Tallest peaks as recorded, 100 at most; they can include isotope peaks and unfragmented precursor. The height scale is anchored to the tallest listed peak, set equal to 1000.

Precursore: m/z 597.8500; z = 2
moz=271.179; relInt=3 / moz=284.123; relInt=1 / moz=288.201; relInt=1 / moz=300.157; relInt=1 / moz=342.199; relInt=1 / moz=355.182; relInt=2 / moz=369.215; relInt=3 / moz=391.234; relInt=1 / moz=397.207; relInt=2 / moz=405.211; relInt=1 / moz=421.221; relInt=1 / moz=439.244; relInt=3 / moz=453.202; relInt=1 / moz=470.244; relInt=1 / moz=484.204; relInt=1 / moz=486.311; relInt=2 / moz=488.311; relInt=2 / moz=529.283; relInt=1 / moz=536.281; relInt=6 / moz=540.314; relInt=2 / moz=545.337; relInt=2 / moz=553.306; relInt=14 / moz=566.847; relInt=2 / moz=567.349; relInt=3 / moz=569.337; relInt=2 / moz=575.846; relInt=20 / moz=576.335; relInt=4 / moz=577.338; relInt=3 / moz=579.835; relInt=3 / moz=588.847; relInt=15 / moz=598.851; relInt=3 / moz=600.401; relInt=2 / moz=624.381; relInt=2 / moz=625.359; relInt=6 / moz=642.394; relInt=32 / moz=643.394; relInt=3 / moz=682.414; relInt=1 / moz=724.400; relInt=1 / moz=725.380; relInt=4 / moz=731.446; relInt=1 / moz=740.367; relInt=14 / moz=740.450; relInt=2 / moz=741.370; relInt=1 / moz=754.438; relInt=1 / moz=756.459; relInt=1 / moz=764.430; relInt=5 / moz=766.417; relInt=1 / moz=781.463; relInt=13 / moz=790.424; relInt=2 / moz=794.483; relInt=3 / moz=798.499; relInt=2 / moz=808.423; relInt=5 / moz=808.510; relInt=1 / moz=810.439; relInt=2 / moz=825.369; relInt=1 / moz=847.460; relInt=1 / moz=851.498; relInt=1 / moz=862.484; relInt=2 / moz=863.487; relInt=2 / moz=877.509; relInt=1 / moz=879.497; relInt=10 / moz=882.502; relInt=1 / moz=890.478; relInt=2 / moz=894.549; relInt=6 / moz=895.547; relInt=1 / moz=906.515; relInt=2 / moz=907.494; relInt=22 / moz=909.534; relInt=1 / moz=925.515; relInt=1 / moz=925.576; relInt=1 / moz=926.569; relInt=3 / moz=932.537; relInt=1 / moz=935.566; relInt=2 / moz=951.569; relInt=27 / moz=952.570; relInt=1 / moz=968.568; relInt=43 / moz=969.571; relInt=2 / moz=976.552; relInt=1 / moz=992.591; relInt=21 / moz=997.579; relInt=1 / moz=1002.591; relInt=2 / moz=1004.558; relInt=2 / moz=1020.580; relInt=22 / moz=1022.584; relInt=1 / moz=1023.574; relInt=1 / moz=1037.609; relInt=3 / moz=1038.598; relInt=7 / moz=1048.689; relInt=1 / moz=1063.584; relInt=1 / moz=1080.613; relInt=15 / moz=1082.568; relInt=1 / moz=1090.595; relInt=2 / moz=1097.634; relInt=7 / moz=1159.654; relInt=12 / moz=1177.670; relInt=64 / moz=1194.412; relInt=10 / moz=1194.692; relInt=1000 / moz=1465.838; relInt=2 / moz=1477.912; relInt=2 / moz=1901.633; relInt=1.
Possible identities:
1. PEGIRPGTVLR 90%
Explained intensity: 81%; Bonds covered: 9 of 10; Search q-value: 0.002; Organism: Homo sapiens; Measured neutral mass: 1193.685 Da; Termini: one end was not made by the enzyme; Order taken from the database: E2-G3
Explained peaks:
  288.201 y2
  488.311 y4
  545.337 y5
  642.394 y6
  798.499 y7
  1097.634 y10
  284.123 b3
  397.207 b4
  553.306 b5
  808.423 b8
  907.494 b9
  1020.580 b10
  271.179 y2-NH3
  624.381 y6-H2O
  625.359 y6-NH3
  781.463 y7-NH3
  391.234 y7-NH3++
  894.549 y8-NH3
  951.569 y9-NH3
  1080.613 y10-NH3
  540.314 y10-H2O++
  536.281 b5-NH3
  790.424 b8-H2O
  890.478 b9-NH3
  1002.591 b10-H2O
  369.215 a4
  992.591 a10
  588.847 precursor-H2O++
  1194.692 precursor
  643.394 y6 M+1
  895.547 y8-NH3 M+1
  952.570 y9-NH3 M+1

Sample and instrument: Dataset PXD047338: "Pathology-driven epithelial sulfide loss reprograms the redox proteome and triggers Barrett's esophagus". Organism of origin: Homo sapiens. Sample conditions: material: esophageal biopsy. Protease: trypsin. The spectra were recorded on timsTOF Pro 2.